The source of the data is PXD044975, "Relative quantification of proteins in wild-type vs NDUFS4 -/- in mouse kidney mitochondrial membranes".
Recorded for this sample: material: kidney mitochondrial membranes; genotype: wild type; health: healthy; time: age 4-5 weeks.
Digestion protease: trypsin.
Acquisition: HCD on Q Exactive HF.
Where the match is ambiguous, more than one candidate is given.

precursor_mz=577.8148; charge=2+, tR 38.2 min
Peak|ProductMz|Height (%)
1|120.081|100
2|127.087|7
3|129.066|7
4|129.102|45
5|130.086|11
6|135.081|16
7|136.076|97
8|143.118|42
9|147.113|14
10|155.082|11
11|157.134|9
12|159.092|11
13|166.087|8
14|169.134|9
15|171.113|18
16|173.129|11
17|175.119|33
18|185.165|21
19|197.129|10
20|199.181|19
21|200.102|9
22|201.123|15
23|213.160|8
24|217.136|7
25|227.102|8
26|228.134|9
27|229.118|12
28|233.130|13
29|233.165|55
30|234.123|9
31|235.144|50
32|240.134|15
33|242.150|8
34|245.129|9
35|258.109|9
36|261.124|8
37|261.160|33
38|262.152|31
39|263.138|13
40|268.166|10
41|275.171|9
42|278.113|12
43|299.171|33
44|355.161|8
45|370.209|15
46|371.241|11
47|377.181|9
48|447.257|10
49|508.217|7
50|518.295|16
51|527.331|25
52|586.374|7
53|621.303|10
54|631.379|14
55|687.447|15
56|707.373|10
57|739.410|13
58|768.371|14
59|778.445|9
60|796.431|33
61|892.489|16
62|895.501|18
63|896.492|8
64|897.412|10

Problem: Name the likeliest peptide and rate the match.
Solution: {"VYNFLATAGAK": "99%"}

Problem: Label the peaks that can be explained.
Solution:
120.081  imm. F
129.102  y1-H2O
130.086  y1-NH3
136.076  imm. Y
147.113  y1
200.102  internal-AGA
201.123  y2-NH3
235.144  a2
245.129  b2-H2O
263.138  b2
275.171  y3
377.181  b3
447.257  y5
518.295  y6
631.379  y7
778.445  y8
892.489  y9

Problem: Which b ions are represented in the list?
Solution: b2 and b3.

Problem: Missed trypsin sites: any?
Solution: There are none.